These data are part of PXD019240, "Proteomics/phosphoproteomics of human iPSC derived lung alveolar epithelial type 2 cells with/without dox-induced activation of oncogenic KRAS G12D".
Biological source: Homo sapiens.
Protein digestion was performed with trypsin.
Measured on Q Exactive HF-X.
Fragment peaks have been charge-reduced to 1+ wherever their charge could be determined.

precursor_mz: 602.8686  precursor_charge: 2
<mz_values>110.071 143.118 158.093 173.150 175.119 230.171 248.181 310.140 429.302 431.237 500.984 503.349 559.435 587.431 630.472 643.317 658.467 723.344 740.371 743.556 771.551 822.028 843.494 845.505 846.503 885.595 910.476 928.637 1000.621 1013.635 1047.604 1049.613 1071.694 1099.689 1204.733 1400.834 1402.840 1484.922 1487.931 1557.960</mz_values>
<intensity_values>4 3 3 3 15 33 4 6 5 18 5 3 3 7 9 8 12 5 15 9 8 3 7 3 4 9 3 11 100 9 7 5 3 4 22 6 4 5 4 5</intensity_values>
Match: (tmt)-K(tmt)ALNDVS, probable, 90%
Precursor error: -0.2 ppm | Explained intensity: 56% | Bond coverage: 6 of 6 | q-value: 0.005 | Protein match: Spermidine synthase (SRM, P19623) | Protein's organism: Homo sapiens | Stretches of unproven order: none
Fragment ions:
b1: 587.43
b2: 658.47
b3: 771.55
b4: 885.60
b5: 1000.62
b6: 1099.69
a1: 559.44
a2: 630.47
a3: 743.56
a6: 1071.69
precursor: 1204.73
tag ion: 230.17